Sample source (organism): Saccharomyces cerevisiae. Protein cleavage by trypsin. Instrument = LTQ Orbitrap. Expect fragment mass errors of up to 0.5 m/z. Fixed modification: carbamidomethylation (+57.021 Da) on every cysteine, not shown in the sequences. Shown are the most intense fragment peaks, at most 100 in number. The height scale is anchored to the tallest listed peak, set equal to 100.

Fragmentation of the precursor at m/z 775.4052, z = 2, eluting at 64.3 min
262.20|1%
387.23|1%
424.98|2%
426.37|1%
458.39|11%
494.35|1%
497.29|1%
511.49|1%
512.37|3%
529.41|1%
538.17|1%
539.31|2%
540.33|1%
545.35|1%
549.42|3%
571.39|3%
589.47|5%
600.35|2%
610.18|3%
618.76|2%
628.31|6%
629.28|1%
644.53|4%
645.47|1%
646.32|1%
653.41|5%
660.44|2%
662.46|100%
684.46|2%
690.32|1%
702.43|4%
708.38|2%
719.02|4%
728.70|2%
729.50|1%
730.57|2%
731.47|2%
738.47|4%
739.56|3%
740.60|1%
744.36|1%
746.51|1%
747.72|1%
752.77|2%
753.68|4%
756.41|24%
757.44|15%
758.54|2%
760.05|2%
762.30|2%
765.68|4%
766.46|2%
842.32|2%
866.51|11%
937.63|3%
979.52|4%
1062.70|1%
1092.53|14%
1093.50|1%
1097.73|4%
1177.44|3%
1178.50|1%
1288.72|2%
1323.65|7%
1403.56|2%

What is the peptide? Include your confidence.
ILPECASAHLPVDK
Confidence in the match: near certain, 99%

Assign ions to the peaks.
y2 +DK	262.20
y4 +PV	458.39
y5 +L	571.39
y6 +H	708.38
y8 +SA	866.51
y9 +A	937.63
y10 +C	1097.73
y10++	549.42
y12 +PE	1323.65
y12++	662.46
y13++ +L	719.02
b6	684.46
b9 +SAH	979.52
b10 +L	1092.53
b12 +PV	1288.72
b13++ +D	702.43
y12-H2O++	653.41
b10 isotope	1093.50

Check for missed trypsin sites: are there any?
None.